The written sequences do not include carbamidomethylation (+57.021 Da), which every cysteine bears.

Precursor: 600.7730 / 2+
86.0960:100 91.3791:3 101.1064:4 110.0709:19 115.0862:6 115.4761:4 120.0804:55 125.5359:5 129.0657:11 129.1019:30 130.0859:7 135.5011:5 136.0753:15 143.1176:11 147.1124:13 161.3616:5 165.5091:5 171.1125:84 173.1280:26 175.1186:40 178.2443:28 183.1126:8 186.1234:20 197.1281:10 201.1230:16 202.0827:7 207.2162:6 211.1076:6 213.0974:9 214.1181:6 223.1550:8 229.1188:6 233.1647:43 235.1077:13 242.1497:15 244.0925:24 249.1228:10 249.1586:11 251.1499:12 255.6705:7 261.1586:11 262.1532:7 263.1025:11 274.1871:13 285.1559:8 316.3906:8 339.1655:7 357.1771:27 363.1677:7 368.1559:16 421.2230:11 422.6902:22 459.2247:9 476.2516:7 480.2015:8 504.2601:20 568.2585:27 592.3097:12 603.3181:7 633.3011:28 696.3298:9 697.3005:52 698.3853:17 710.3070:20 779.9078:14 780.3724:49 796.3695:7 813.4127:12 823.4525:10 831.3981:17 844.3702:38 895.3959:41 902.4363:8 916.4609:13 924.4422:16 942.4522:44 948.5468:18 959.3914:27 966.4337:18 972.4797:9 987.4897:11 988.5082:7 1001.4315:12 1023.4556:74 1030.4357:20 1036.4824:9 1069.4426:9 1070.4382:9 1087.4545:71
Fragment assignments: 175.1186 = y1 +R; 274.1871 = y2 +V; 421.2230 = y3 +M(ox); 568.2585 = y4 +M(ox); 697.3005 = y5 +E; 844.3702 = y6 +F; 422.6902 = y6^2; 959.3914 = y7 +D; 480.2015 = y7^2; 1030.4357 = y8 +A; 1087.4545 = y9 +G; 171.1125 = b2 +IG; 242.1497 = b3 +A; 357.1771 = b4 +D; 504.2601 = y4-CH4SO; 633.3011 = y5-CH4SO; 780.3724 = y6-CH4SO; 895.3959 = y7-CH4SO; 966.4337 = y8-CH4SO; 1023.4556 = y9-CH4SO; 1069.4426 = y9-H2O; 339.1655 = b4-H2O; 143.1176 = a2; 244.0925 = int. GAD; 86.0960 = imm L/I; 120.0804 = imm F; 1070.4382 = y9-H2O isotope
Peptide: IGADFEM(ox)M(ox)VR - confident
Chemical formula: C50H81N13O17S2
Theoretical neutral mass: 1199.5315 Da
Cleavages seen: 9 of 9
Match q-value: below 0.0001
Residues whose order the peaks leave open: none

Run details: Sample organism: Prevotella intermedia ATCC 25611 = DSM 20706. The sample: strain: ATCC 25611. The protease used was trypsin. Spectra from Orbitrap Fusion Lumos.